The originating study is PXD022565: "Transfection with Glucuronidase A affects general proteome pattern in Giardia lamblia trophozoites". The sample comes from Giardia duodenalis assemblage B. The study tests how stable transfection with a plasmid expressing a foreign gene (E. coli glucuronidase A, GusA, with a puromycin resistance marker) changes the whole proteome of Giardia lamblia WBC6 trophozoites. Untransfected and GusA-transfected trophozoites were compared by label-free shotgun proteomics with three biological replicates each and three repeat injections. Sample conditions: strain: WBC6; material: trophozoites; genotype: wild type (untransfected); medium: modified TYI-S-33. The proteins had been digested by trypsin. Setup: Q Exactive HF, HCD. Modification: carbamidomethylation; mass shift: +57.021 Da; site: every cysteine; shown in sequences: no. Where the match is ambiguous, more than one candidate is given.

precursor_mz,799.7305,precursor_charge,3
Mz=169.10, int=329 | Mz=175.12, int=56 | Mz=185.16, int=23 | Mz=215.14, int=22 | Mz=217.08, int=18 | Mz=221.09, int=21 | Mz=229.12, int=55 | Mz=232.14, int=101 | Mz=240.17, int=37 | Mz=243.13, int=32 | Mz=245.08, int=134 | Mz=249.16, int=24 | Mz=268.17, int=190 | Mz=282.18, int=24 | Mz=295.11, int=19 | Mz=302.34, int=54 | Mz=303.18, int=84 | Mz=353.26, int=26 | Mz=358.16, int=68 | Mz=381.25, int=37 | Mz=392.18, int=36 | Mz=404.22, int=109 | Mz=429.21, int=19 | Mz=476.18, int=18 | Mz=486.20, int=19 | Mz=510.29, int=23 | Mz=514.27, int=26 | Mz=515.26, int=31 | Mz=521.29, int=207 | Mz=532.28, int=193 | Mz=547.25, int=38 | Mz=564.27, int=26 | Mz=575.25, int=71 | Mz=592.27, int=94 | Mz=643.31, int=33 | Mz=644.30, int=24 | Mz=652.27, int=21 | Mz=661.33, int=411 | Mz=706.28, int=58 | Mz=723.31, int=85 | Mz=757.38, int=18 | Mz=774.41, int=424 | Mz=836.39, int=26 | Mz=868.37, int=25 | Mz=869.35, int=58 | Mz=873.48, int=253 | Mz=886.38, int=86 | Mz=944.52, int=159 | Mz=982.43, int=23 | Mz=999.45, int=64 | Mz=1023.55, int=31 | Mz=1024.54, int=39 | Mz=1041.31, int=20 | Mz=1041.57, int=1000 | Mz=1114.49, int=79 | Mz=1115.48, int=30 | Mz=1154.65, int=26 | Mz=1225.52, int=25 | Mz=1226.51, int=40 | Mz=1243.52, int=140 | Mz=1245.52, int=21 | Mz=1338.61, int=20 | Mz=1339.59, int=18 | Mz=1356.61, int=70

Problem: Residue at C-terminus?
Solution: R (arginine).

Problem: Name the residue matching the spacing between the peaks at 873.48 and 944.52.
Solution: Gap of 71.04 observed, consistent with residue mass 71.04 for alanine (A).

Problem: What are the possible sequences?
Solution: {"YGASNVMYIDELPAVLEQTAGR": "99%"}

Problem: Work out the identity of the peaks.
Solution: y1 175.12, y2 232.14, y3 303.18, y4 404.22, y5 532.28, y6 661.33, y7 774.41, y8 873.48, y9 944.52, y10 1041.57, y10(2+) 521.29, y11 1154.65, b2 221.09, b6 592.27, b7 723.31, b8 886.38, b9 999.45, b10 1114.49, b11 1243.52, b12 1356.61, y5-18 514.27, y5-17 515.26, y6-18 643.31, y6-17 644.30, y7-17 757.38, y10-18 1023.55, y10-17 1024.54, b5-17 476.18, b6-17 575.25, b7-17 706.28, b8-18 868.37, b8-17 869.35, b9-17 982.43, b11-18 1225.52, b11-17 1226.51, b12-18 1338.61, b12-17 1339.59, a6 564.27, int PA 169.10, int EL-28 215.14, int DE-28 217.08, int ID 229.12, int EL 243.13, int DE 245.08, int PAV 268.17, int LPA 282.18, int MY 295.11, int IDE 358.16, int LPAV 381.25, int YID 392.18, int PAVLE 510.29

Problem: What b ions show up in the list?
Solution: b2, b6, b7, b8, b9, b10, b11 and b12.

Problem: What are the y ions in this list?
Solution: y1, y2, y3, y4, y5, y6, y7, y8, y9, y10 and y11.